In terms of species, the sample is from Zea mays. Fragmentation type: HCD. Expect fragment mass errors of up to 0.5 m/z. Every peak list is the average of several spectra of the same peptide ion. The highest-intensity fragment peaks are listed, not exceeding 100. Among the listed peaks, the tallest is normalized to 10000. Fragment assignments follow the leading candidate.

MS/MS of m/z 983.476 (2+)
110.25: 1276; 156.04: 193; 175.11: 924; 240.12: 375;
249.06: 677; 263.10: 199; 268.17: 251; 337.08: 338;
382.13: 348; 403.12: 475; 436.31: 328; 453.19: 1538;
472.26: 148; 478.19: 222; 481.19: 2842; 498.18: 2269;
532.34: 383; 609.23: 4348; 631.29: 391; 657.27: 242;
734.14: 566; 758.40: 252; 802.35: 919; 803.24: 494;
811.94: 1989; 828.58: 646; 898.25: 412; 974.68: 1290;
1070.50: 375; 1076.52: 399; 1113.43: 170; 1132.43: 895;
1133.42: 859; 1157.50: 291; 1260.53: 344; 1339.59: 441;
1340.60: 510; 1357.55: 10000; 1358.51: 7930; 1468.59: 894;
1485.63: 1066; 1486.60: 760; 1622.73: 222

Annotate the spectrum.
y1 at 175.11; y3 at 403.12; y4 at 532.34; y5 at 631.29; y7 at 802.35; y11 at 1132.43; y12 at 1260.53; y13 at 1357.55; y14 at 1485.63; y15 at 1622.73; y15^2 at 811.94; b4 at 481.19; b5 at 609.23; y13-H2O at 1339.59; y13-NH3 at 1340.60; y14-NH3 at 1468.59; a4 at 453.19; precursor-H2O^2 at 974.68; y7 isotope at 803.24; y13 isotope at 1358.51; y14 isotope at 1486.60

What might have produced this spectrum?
- VMIHQPQGGSEGNVEEVR, probability 0.99

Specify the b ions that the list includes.
b4 and b5.

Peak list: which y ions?
y1, y3, y4, y5, y7, y11, y12, y13, y14 and y15.

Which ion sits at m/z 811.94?
It is y15^2 at m/z 811.94: the last 15 residues (HQPQGGSEGNVEEVR), charge 2+.

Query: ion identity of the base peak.
m/z 1357.55 is labelled y13, which refers to the last 13 residues (PQGGSEGNVEEVR), charge 1+.